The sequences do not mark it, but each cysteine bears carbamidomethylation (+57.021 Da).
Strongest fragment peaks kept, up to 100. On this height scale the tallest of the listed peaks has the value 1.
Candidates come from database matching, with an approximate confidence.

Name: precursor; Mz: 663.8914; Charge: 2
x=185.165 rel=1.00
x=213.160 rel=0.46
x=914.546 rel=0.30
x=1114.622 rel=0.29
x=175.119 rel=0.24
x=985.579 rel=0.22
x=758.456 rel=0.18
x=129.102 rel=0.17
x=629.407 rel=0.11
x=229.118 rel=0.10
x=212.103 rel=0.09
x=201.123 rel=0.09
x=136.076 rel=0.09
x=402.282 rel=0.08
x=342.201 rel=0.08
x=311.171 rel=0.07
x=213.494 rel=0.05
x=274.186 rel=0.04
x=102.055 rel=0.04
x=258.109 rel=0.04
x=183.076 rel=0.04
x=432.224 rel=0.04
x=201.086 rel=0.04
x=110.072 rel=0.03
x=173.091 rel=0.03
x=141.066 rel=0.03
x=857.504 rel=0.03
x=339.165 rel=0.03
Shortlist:
1. LVEAGVENIKVR	0.99
Molecular formula: C58H103N17O18
Monoisotopic mass: 1325.7667 Da
Intensity explained: 85%
Bonds covered: 9 of 11
Precursor neutral mass: 1325.768 Da
Order taken from the database: L1-V2, N8-I9
Assignments:
  102.055 Imm-E
  173.091 internal-EA-CO
  175.119 y1
  183.076 internal-EA-H2O
  185.165 a2
  201.086 internal-EA
  201.123 internal-VE-CO
  213.160 b2
  229.118 internal-VE
  258.109 internal-EAG
  274.186 y2
  342.201 b3
  402.282 y3
  629.407 y5
  758.456 y6
  857.504 y7
  914.546 y8
  985.579 y9
  1114.622 y10

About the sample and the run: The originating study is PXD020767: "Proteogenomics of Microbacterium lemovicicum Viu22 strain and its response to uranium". Species of origin: Microbacterium sp. LEw-1055. Cleaved with trypsin. Instrument used: Q Exactive HF.